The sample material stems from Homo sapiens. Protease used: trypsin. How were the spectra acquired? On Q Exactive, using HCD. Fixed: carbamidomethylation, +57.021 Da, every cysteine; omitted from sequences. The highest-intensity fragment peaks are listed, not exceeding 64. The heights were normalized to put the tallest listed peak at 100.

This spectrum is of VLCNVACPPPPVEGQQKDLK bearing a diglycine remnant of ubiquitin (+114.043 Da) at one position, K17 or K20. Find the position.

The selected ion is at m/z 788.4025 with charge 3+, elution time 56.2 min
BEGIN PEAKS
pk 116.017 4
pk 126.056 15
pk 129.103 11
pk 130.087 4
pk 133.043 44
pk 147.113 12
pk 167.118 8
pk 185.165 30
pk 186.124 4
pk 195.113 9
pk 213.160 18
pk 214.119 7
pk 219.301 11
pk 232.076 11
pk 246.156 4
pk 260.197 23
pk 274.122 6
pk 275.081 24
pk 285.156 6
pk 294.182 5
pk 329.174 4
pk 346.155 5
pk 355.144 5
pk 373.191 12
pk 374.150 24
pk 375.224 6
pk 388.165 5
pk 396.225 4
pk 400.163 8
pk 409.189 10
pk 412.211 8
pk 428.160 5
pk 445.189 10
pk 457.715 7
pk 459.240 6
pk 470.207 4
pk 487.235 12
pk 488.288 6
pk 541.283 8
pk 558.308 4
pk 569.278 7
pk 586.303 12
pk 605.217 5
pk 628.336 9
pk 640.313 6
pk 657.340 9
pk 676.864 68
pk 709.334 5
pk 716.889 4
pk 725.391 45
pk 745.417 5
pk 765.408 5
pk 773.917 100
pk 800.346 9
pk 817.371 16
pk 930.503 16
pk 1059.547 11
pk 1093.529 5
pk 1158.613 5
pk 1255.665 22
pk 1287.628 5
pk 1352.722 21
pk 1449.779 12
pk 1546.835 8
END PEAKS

Ion evidence (y1 at 147.113, y2 at 260.197 and y3 at 375.224) fits K17, not K20. K17 is the modified position, so the peptide reads VLCNVACPPPPVEGQQK(+114.04)DLK.

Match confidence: very strong
Fragment ions: y1 147.113; y2 260.197; y3 375.224; y5 745.417; y7 930.503; y8 1059.547; y9 1158.613; y10 1255.665; y10^2+ 628.336; y11 1352.722; y11^2+ 676.864; y12 1449.779; y12^2+ 725.391; y13 1546.835; y13^2+ 773.917; b2 213.160; b3 373.191; b4 487.235; b5 586.303; b6 657.340; b7 817.371; y1-H2O 129.103; y1-NH3 130.087; y13-NH3^2+ 765.408; b4-NH3 470.207; b5-NH3 569.278; b6-NH3 640.313; b7-NH3 800.346; b12-NH3 1287.628; a2 185.165; a4 459.240; a5 558.308; int(PP-CO) 167.118; int(NV-CO) 186.124; int(PP) 195.113; int(NV) 214.119; int(AC) 232.076; int(LC) 274.122; int(CN) 275.081; int(NVA) 285.156; int(PPV) 294.182; int(CPP) 355.144; int(CNV) 374.150; int(LCN) 388.165; int(CNVA) 445.189; int(PPPPV) 488.288; immonium C(cam) 133.043